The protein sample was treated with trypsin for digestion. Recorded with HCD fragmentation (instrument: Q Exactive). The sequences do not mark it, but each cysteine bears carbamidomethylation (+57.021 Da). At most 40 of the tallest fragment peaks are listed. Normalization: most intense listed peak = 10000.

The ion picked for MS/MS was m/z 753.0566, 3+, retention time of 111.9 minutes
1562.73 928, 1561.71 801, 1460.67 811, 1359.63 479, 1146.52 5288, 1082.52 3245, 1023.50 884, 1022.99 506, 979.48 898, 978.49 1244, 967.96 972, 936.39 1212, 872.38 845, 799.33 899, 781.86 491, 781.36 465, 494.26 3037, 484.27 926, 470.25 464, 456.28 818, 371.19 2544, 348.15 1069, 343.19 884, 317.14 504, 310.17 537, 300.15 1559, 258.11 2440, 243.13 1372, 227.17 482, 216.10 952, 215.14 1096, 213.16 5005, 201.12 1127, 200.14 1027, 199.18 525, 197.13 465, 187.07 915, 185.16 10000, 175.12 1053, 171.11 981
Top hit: IVAGELLTTNVPIHFM(ox)NEDK
Match probability: 90%
Mods: oxidation on M16
Molecular formula: C100H161N25O32S
Theoretical neutral mass: 2256.1460 Da
Precursor error: +0.9 ppm
Intensity explained: 79%
Cleavages seen: 8 of 19
Residues whose order the peaks leave open: I1-V2, A3-E5, N10-V11, P12-I13, F15-K20
Peak annotations: int(VA) 171.11, a2 185.16, int(GE) 187.07, int(VP) 197.13, int(LL-CO) 199.18, b2 213.16, int(LT) 215.14, int(TN) 216.10, int(LL) 227.17, int(EL) 243.13, int(AGE) 258.11, int(GEL) 300.15, int(TTN) 317.14, int(AGEL) 371.19, b5 470.25, y13²⁺ 781.36, y13²⁺+i 781.86, y6 799.33, y7-CH4SO 872.38, y7 936.39, y17-H2O²⁺ 978.49, y18²⁺ 1022.99, y18²⁺+i 1023.50, y9-CH4SO 1082.52, y9 1146.52, y11 1359.63, y12 1460.67, y13 1561.71, y13+i 1562.73